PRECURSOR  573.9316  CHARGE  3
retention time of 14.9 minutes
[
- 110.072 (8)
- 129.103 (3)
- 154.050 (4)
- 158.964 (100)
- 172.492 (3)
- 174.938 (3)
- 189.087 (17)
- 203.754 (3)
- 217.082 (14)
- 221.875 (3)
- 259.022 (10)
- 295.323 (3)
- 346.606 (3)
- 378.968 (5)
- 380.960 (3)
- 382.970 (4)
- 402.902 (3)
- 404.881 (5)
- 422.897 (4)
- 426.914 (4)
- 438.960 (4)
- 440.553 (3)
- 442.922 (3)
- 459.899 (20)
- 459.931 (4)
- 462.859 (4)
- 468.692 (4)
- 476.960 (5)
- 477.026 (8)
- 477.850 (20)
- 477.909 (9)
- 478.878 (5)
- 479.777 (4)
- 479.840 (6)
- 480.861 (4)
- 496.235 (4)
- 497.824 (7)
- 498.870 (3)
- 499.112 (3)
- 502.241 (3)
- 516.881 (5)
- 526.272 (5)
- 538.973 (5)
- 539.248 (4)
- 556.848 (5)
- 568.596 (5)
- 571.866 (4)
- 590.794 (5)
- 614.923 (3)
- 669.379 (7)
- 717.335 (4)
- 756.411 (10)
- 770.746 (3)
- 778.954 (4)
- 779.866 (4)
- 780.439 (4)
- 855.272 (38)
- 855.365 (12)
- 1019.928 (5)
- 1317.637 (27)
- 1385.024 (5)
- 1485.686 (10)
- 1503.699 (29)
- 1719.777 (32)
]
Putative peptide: SEADHEGTHSTKRGHA
Match confidence: 90%
Other contenders: none found
Modifications: none; Formula: C68H106N26O27; Monoisotopic mass: 1718.7721 Da; Share of listed intensity explained: 29%; Source protein: Fibrinogen alpha chain (FGA, P02671); Species: Homo sapiens
Annotated peaks: 1719.78 = precursor | 1503.70 = y14 | 1317.64 = y12 | 189.09 = a2 | 217.08 = b2 | 1485.69 = y14-18 | 756.41 = y7 | 110.07 = H immonium | 669.38 = y6 | 526.27 = y10^2+ | 590.79 = y11^2+

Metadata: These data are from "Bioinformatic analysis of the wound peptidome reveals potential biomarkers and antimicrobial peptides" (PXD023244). Taxon: Homo sapiens. Sample conditions: material: wound fluid; method: Q Exactive HF-X, label free, data-dependent acquisition. Peptides analyzed as is, no protease digest.